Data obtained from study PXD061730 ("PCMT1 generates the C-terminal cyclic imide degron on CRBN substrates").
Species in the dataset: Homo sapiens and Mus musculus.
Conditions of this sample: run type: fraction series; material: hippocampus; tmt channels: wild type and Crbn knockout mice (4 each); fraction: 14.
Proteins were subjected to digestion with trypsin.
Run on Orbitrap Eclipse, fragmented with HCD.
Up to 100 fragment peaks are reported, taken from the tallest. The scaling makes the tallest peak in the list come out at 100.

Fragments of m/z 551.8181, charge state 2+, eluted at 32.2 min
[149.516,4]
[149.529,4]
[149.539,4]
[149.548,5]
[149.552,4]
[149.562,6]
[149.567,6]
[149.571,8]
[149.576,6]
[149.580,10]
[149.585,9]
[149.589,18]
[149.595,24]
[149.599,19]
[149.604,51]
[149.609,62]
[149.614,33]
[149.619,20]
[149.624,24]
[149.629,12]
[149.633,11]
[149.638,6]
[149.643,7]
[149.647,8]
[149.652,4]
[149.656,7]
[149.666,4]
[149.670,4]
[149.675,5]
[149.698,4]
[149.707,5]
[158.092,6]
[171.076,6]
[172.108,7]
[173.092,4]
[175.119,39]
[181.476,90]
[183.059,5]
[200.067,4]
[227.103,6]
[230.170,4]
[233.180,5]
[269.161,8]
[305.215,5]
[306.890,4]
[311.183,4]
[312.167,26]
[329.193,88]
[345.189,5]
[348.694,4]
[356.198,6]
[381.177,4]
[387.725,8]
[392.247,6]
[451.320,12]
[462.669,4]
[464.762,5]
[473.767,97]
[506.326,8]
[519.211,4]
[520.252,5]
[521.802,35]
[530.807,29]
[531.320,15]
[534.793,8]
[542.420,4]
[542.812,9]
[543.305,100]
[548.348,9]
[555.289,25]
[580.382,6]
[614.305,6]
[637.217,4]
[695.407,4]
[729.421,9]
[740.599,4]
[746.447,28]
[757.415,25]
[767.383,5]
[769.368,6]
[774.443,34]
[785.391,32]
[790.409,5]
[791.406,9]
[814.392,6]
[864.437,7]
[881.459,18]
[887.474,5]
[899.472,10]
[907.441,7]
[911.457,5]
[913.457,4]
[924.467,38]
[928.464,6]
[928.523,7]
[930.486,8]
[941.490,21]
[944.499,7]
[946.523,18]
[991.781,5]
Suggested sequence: (+304.21)-SRPEPGR
Match confidence: 40%
Precursor neutral mass: 1101.622 Da
What each peak is:
175.119  y1
329.193  y3
555.289  y5
356.198  y6 2+
392.247  b1
548.348  b2
774.443  b4
387.725  b4 2+
928.523  b6
464.762  b6 2+
158.092  y1-NH3
311.183  y3-H2O
312.167  y3-NH3
531.320  b2-NH3
757.415  b4-NH3
746.447  a4
542.812  prec-H2O 2+
543.305  prec-NH3 2+
381.177  PEPG internal
305.215  whole tag